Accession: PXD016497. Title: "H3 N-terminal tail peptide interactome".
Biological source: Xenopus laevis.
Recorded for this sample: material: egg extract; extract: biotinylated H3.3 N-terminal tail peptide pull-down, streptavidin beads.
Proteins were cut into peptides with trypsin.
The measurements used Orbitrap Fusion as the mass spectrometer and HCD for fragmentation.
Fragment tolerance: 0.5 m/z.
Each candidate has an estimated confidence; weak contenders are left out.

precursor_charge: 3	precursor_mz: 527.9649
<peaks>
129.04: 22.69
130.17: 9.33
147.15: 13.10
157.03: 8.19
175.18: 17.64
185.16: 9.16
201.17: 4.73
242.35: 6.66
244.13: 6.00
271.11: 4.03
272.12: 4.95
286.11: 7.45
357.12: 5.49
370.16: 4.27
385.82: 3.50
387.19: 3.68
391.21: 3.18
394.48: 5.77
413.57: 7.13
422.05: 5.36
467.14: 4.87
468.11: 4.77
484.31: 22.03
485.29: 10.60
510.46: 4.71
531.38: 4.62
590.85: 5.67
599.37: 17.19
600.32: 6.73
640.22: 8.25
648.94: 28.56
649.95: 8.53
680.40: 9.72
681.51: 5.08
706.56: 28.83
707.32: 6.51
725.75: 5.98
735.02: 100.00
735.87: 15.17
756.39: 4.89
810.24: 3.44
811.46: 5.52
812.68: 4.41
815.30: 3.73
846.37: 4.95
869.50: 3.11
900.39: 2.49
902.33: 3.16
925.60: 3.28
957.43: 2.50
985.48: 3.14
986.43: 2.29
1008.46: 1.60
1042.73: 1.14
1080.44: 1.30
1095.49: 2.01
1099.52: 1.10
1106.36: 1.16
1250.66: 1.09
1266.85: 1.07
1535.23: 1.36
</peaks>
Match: IGDVTERMPVPVIR [99%]
Formula: C69H120N20O20S
Calculated mass: 1580.8708 Da
Mass error: +1.3 ppm
Share of listed intensity explained: 54%
Bond coverage: 8 of 13
Protein: Fumarate hydratase, mitochondrial (LOC108705582, A0A8J1KT42)
Location: 68-81
Neutral mass: 1580.873 Da
Matched peaks: y1 at 175.18; y3 at 387.19; y6 at 680.40; y7 at 811.46; y10++ at 599.37; y11++ at 648.94; y12++ at 706.56; y13++ at 735.02; b3 at 286.11; b8 at 902.33; y1-H2O at 157.03; y2-NH3 at 271.11; y3-NH3 at 370.16; y4 or y8++ at 484.31; y11-H2O++ or y11-NH3++ at 640.22; y6 iso1 at 681.51